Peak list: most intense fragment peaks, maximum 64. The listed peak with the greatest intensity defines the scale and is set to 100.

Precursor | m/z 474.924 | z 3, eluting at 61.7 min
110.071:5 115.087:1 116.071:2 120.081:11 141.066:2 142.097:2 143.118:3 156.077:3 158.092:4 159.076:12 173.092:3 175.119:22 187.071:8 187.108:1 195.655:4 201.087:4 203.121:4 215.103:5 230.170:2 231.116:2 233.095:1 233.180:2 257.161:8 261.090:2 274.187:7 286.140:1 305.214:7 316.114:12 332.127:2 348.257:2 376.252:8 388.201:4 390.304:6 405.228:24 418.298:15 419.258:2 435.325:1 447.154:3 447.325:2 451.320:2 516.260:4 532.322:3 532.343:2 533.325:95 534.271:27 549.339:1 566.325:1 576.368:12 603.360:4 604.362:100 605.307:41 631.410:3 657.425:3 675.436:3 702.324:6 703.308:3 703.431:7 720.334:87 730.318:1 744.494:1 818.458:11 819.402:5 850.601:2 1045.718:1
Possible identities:
- (tmtpro)-IDAVDAEMVR, almost certain
Molecular formula: C54[13C]7H104N14[15N]2O20S
Theoretical neutral mass: 1421.7509 Da
Intensity explained: 88%
Cleavages seen: 9 of 9
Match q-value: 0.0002
Species: Rattus norvegicus
Order not shown by the fragments: none
Peak assignments:
110.071 5 ?
115.087 1 ?
116.071 2 ?
120.081 11 ?
141.066 2 ?
142.097 2 ?
143.118 3 ?
156.077 3 ?
158.092 4 y1-NH3
159.076 12 internal-DA-CO
173.092 3 internal-AE-CO
175.119 22 y1
187.071 8 internal-DA
187.108 1 internal-VD-CO
195.655 4 ?
201.087 4 internal-AE
203.121 4 internal-MV-CO
215.103 5 internal-VD
230.170 2 ?
231.116 2 internal-MV
233.095 1 internal-EM-CO
233.180 2 ?
257.161 8 y2-NH3
261.090 2 internal-EM
274.187 7 y2
286.140 1 internal-DAV
305.214 7 whole tag
316.114 12 internal-DAE
332.127 2 internal-AEM
348.257 2 ?
376.252 8 ?
388.201 4 y3-NH3
390.304 6 a1
405.228 24 y3
418.298 15 b1
419.258 2 ?
435.325 1 ?
447.154 3 internal-DAEM
447.325 2 ?
451.320 2 ?
516.260 4 y4-H2O
532.322 3 ?
532.343 2 ?
533.325 95 b2
534.271 27 y4
549.339 1 ?
566.325 1 ?
576.368 12 a3
603.360 4 ?
604.362 100 b3
605.307 41 y5
631.410 3 ?
657.425 3 ?
675.436 3 a4
702.324 6 y6-H2O
703.308 3 y6-NH3
703.431 7 b4
720.334 87 y6
730.318 1 ?
744.494 1 ?
818.458 11 b5
819.402 5 y7
850.601 2 ?
1045.718 1 ?

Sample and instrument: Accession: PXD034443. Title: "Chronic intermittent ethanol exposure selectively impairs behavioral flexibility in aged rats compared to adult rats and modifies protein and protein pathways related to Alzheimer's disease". This one is from Rattus norvegicus. Experimental condition: material: hippocampus; time: aged (70 weeks old at start); tmt mix: ethanol gavage and water gavage rats; fraction: 14. Proteolysis was carried out with trypsin. Analysis was carried out on Q Exactive HF.